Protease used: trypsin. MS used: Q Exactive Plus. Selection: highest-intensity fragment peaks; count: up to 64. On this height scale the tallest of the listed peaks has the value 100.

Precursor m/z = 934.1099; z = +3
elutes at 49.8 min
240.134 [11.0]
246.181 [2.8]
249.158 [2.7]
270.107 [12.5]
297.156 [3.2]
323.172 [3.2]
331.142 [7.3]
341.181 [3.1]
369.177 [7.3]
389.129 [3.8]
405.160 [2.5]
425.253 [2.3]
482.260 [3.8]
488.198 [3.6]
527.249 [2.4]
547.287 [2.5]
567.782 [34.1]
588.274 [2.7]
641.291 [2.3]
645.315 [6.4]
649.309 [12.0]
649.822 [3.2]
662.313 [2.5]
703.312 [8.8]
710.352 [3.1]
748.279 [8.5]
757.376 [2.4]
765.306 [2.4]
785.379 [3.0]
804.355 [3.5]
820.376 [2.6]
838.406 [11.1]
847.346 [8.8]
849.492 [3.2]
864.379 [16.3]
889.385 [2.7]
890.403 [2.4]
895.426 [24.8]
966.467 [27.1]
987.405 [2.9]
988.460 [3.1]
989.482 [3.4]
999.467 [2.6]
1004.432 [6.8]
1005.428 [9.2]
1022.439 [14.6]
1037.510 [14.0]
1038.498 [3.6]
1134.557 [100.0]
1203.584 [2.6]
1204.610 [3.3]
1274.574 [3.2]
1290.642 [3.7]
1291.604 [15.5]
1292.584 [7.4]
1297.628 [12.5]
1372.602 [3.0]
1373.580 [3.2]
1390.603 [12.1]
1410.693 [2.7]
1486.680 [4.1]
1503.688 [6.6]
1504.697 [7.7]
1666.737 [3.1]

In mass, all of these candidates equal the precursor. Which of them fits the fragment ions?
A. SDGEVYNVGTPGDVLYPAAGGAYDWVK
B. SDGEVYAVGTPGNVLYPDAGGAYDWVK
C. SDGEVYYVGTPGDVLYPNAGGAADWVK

A, sequence SDGEVYNVGTPGDVLYPAAGGAYDWVK. A count of matched b and y ions gives 20 for A, 8 for B and 4 for C.

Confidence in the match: 0.99
Ions assigned: int. PAA = 240.134; y2 = 246.181; int. PGD = 270.107; int. PAAG = 297.156; int. PGDV = 369.177; b4 = 389.129; int. PGDVL = 482.260; b5 = 488.198; y4 = 547.287; y11++ = 567.782; y12++ = 649.309; y5 = 710.352; b7-NH3 = 748.279; b7 = 765.306; y7 = 838.406; b8-NH3 = 847.346; b8 = 864.379; y8 = 895.426; y9 = 966.467; b10-H2O = 1004.432; b10-NH3 = 1005.428; b10 = 1022.439; y10 = 1037.510; y11 = 1134.557; y25-H2O++ = 1290.642; y12 = 1297.628; b14-H2O = 1372.602; b14-NH3 = 1373.580; b14 = 1390.603; y13 = 1410.693; b15-NH3 = 1486.680; b15 = 1503.688; b15 M+1 = 1504.697; b16 = 1666.737